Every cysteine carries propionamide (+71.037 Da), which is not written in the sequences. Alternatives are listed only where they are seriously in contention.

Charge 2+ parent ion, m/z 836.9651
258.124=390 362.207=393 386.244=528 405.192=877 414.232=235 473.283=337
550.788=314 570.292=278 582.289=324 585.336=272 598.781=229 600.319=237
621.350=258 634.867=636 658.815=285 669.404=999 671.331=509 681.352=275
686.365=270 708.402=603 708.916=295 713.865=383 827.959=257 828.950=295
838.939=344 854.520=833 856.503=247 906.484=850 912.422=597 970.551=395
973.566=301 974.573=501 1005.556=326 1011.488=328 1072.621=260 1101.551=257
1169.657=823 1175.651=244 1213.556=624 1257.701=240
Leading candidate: AWFVSLDGKPVAQVR
Assignment confidence: near certain, 99%
Alternative assignments: none
Modifications: none
Intensity explained: 39%
Protein: Protein FAM171B (FAM171B, Q6P995)
Residues: 672-686
Organism: Homo sapiens
Residues whose order the peaks leave open: A1-W2, S5-D7, G8-K9, P10-V11, A12-R15
What each peak is:
258.124=390 [b2+] 362.207=393 [?] 386.244=528 [?] 405.192=877 [b3+] 414.232=235 [int. LDGK] 473.283=337 [y4+]
550.788=314 [?] 570.292=278 [?] 582.289=324 [?] 585.336=272 [y11++] 598.781=229 [?] 600.319=237 [?]
621.350=258 [?] 634.867=636 [y12++] 658.815=285 [?] 669.404=999 [y6+] 671.331=509 [?] 681.352=275 [?]
686.365=270 [b6-H2O+] 708.402=603 [y13++] 708.916=295 [?] 713.865=383 [?] 827.959=257 [precursor-H2O++] 828.950=295 [?]
838.939=344 [?] 854.520=833 [y8+] 856.503=247 [?] 906.484=850 [?] 912.422=597 [?] 970.551=395 [?]
973.566=301 [?] 974.573=501 [?] 1005.556=326 [?] 1011.488=328 [?] 1072.621=260 [?] 1101.551=257 [?]
1169.657=823 [y11+] 1175.651=244 [?] 1213.556=624 [?] 1257.701=240 [?]

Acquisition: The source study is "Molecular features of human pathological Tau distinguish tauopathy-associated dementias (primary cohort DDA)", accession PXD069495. Sample source (organism): Homo sapiens. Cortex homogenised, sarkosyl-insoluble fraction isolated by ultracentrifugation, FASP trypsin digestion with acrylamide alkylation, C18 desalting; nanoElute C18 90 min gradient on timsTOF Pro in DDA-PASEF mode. Sample details: material: cerebral cortex; clinical group: chronic traumatic encephalopathy; extract: sarkosyl-insoluble fraction. Enzyme: trypsin. Spectrometer: timsTOF Pro.